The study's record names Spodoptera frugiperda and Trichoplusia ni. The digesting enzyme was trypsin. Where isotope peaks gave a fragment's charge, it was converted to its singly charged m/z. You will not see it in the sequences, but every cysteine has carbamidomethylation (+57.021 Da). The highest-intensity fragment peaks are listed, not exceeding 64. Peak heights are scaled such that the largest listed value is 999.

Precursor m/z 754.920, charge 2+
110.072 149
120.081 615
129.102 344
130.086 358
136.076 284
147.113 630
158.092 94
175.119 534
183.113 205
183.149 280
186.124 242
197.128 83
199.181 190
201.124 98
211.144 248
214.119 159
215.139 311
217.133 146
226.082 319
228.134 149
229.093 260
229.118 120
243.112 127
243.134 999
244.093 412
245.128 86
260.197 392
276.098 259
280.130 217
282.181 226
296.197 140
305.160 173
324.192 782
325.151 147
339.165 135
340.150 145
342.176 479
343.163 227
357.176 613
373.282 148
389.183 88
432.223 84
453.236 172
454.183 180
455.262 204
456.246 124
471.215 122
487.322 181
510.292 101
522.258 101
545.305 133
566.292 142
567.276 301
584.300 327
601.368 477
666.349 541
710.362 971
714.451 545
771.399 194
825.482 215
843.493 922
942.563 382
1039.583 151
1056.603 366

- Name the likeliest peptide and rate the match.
  [Gln->pyro-Glu]-QVLENVEINNLIK
Estimated probability: 99%
Alternative assignments: nothing close

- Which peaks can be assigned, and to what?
  y7 at 843.493, b3 at 324.192, y1 at 147.113, int. LEN at 357.176, y6 at 714.451, b6 at 666.349, int. INN at 342.176, y5 at 601.368, y2 at 260.197, y8 at 942.563, y9 at 1056.603, y1-NH3 at 130.086, y1-H2O at 129.102, b5 at 567.276, int. ENV at 343.163, y7-H2O at 825.482, a2 at 183.113, int. INNL at 455.262, y4 at 487.322, b4 at 453.236, y9-NH3 at 1039.583, y3 at 373.282, int. ENV-H2O at 325.151, a3 at 296.197, int. LEN-H2O at 339.165, int. VLEN at 456.246